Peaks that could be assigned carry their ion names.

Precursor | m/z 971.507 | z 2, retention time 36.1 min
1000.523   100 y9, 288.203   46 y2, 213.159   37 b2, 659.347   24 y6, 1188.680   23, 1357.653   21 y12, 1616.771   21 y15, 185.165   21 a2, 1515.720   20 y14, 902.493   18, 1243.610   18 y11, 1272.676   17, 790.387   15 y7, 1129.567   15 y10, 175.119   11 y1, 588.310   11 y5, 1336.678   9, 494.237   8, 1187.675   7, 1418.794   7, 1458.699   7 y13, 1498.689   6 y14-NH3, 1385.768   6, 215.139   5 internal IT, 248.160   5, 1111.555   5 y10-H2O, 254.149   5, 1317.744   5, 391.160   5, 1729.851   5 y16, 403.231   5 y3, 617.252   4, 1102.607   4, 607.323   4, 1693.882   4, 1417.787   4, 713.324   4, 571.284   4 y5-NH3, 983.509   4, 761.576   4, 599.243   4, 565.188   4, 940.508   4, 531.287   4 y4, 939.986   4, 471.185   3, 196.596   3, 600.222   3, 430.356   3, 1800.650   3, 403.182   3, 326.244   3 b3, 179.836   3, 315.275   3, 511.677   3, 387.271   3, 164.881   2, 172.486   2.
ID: IVITGTNNEPLMAGQDIR (near certain, 99%)
Backbone bonds with an ion: 15 of 17
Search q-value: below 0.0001
Source protein: beta-N-acetylhexosaminidase (Fjoh_4808, A5FAG5)
Residues: 814-831
Neutral mass: 1940.999 Da
Another precursor seems to contribute: EVQHLSM(+15.99)SIPTSIVTER, 2+, precursor 972.00. Ions: b4 at 494.237, b5 at 607.323, y8 at 902.493, y10 at 1102.607, y12 at 1336.678

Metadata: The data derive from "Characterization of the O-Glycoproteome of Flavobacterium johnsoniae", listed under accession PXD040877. The specimen is from Flavobacterium johnsoniae UW101. Sample details: strain: UW101; extract: SDS-PAGE gel bands, trypsin digest. Peptides were generated by digestion with trypsin. Tandem mass spectra were obtained on Orbitrap Fusion Lumos.